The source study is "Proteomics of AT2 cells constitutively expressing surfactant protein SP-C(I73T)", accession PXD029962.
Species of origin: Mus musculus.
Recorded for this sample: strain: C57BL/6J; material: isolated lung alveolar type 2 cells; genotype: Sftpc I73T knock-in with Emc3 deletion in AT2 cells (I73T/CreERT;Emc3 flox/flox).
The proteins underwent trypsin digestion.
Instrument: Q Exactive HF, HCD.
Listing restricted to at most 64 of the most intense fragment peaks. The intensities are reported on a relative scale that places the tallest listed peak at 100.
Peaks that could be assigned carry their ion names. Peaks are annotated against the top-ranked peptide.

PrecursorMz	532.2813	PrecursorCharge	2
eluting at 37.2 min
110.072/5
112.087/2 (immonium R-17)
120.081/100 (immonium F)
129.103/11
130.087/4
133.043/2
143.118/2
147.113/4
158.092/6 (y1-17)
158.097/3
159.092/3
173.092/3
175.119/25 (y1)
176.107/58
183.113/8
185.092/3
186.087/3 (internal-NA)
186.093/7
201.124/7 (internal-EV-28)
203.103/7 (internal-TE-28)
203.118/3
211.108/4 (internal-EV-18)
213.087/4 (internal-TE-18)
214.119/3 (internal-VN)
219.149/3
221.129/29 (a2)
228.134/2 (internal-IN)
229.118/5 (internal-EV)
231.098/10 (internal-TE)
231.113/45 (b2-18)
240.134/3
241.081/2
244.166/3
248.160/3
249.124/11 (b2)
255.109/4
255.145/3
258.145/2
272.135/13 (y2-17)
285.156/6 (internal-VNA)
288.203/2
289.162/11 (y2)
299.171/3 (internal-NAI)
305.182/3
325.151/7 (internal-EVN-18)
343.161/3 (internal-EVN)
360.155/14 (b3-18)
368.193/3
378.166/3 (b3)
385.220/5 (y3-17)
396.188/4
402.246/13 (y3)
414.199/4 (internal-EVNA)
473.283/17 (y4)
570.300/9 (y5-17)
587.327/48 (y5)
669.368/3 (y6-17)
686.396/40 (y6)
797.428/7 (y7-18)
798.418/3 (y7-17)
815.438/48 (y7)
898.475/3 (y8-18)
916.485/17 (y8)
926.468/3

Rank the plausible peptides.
{"FTEVNAINR": "99%"}

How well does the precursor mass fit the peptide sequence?
Referenced to the computed m/z of 532.2802, the error is +2.1 ppm.

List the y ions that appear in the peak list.
y1, y2, y3, y4, y5, y6, y7 and y8.

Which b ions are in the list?
b2 and b3.

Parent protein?
Periplakin (Ppl, Q9R269), residues 844 to 852.